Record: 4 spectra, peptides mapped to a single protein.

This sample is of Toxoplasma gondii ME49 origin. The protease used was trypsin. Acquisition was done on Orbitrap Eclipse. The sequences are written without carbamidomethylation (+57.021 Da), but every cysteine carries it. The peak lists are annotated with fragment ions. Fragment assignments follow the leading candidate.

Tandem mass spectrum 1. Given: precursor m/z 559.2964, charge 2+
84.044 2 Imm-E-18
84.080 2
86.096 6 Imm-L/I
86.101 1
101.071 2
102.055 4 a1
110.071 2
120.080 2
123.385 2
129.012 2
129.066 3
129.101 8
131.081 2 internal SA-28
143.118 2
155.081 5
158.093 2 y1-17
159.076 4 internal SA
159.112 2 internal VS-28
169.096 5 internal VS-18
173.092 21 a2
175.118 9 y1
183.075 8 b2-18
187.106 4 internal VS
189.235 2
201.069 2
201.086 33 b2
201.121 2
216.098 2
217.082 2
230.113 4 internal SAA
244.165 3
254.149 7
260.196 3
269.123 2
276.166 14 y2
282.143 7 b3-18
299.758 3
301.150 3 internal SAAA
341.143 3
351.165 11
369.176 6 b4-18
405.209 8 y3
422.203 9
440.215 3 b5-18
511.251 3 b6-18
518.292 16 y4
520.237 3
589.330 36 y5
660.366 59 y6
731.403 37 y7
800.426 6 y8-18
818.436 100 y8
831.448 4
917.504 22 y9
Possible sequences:
1. EAVSAAALETR	0.99

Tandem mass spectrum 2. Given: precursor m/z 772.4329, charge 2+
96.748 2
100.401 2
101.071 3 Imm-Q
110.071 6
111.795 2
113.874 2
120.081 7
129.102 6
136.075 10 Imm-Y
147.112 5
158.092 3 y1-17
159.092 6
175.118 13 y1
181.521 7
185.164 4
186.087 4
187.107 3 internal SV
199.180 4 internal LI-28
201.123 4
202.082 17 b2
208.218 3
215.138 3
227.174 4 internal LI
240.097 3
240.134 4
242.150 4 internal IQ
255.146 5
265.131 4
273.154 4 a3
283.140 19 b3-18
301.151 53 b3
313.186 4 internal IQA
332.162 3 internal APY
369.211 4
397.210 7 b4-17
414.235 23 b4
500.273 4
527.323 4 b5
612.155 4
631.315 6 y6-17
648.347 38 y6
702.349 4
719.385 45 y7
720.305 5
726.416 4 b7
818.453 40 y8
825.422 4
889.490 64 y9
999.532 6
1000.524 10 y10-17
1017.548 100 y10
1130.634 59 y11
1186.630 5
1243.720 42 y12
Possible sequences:
1. NSVLIQAVAPYAAAR	0.99

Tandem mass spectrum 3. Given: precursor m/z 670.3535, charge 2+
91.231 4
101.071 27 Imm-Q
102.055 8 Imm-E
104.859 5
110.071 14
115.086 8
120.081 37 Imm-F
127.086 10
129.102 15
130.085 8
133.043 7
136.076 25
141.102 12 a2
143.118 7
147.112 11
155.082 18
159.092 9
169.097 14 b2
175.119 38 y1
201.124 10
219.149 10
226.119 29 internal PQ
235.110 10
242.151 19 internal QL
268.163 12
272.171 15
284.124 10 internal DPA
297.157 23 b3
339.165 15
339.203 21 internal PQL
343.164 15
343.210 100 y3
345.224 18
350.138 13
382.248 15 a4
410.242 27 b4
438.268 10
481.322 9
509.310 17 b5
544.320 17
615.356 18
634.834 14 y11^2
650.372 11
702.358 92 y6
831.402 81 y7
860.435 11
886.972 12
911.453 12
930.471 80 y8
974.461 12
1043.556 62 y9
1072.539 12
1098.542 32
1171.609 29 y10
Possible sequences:
1. APQLVEPFDPAR	0.99
Probable second peptide in the scan: VENLYEGPMDDEAAQGIR/3 at m/z 669.64, with 343.16 b3, 345.22 y3, 544.32 y5, 615.36 y6, 974.46 y9

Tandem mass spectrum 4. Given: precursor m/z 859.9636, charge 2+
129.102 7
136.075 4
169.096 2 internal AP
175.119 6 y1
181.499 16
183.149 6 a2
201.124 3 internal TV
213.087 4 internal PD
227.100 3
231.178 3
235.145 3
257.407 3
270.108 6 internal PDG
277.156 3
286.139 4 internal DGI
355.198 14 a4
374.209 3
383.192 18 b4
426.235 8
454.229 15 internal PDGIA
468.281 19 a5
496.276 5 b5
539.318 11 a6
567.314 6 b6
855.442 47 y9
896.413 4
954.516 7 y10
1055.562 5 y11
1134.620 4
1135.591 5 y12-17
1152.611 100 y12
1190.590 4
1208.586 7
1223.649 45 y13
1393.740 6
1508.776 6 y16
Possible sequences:
1. LPDGIAPTVPLGGQGGNR	0.99

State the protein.
XRN 5'-3' exonuclease N-terminus protein (TGME49_242830, A0A125YXQ5).